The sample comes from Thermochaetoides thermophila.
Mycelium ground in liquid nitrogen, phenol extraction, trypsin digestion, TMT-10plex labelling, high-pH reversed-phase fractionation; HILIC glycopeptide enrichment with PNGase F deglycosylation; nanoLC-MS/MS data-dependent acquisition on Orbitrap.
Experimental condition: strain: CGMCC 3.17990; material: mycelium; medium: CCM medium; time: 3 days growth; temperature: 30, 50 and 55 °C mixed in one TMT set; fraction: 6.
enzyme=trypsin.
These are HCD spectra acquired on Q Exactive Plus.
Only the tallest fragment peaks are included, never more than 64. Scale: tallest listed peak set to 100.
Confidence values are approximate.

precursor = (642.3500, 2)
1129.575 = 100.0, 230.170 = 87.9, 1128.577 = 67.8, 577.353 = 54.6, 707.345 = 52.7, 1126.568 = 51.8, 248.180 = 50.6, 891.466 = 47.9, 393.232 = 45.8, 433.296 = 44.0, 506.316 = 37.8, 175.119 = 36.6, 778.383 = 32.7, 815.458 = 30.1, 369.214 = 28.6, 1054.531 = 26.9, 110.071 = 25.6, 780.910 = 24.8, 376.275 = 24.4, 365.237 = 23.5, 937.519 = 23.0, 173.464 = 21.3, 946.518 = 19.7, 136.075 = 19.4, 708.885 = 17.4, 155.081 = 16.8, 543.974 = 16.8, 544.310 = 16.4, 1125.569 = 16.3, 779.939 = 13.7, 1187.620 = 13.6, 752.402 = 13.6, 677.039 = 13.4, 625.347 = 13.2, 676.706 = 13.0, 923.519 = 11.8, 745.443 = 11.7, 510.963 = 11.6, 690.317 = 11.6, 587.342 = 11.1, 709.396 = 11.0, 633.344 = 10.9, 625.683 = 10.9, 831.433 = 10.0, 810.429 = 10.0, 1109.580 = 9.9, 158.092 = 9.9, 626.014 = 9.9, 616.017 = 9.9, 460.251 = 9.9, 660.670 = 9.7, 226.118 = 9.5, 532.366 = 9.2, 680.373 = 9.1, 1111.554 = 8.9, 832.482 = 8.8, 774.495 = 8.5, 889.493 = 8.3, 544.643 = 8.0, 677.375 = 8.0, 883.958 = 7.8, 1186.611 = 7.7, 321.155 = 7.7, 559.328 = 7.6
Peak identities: 175.119 -> y1 +R, 707.345 -> y7, 778.383 -> y8 +A, 891.466 -> y9 +L, 393.232 -> b1 +(+229.16)-Y, 506.316 -> b2 +L, 577.353 -> b3 +A, 745.443 -> b5 +PA, 832.482 -> b6 +S, 889.493 -> b7 +G, 946.518 -> b8 +G, 1109.580 -> b9 +Y, 158.092 -> y1-NH3, 321.155 -> y2-NH3, 690.317 -> y7-NH3, 365.237 -> a1, 633.344 -> precursor-H2O++, 136.075 -> imm. Y, 230.170 -> intact tag
Proposed peptide: (+229.16)-YLAPASGGYR
Match confidence: 99%
Alternatives: n/a
Modifications: a TMT 6/10/11-plex tag on the N-terminus | Molecular formula: C56[13C]4H91N14[15N]O16 | Calculated mass: 1282.6873 Da | Share of listed intensity explained: 38% | Bond coverage: 8 of 9 | Protein's organism: Chaetomium thermophilum